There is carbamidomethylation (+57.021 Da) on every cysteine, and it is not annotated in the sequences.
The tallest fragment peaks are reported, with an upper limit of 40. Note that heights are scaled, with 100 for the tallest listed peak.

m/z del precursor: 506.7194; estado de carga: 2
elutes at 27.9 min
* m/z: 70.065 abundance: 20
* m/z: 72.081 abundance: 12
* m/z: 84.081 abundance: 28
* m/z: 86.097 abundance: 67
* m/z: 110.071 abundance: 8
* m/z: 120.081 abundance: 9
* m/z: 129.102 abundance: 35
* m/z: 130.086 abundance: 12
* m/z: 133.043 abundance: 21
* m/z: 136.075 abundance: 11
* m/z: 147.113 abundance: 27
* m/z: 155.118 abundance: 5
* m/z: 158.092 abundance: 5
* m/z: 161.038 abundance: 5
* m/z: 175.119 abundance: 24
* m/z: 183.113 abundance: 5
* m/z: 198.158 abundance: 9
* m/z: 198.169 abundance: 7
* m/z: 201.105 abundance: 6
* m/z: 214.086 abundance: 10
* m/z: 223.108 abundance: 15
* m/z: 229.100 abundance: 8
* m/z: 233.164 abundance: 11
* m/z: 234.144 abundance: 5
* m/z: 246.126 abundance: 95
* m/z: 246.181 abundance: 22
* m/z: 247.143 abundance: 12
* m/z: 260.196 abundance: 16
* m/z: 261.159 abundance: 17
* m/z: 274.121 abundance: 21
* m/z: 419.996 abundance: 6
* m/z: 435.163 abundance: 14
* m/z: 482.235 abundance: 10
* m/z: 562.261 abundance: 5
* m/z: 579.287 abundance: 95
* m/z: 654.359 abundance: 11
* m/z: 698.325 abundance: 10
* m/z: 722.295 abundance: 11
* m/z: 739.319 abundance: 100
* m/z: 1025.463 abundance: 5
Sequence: CICPSGYR - near certain, 99%
Error: -2.3 ppm
Matched intensity: 60%
Peak labels: y(1) +R = 175.119; y(4) +SGY = 482.235; y(5) +P = 579.287; y(6) +C = 739.319; b(2) +CI = 274.121; y(1)-NH3 = 158.092; y(5)-NH3 = 562.261; y(6)-NH3 = 722.295; a(1) = 133.043; a(2) = 246.126; immonium P = 70.065; immonium L/I = 86.097; immonium Y = 136.075

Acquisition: This one is from Schistosoma mansoni. The sample: material: esophageal fragment of adult worm; time: adult, 45 days after mouse infection. Proteins were cut into peptides with trypsin. Mass spectrometer used: Q Exactive HF.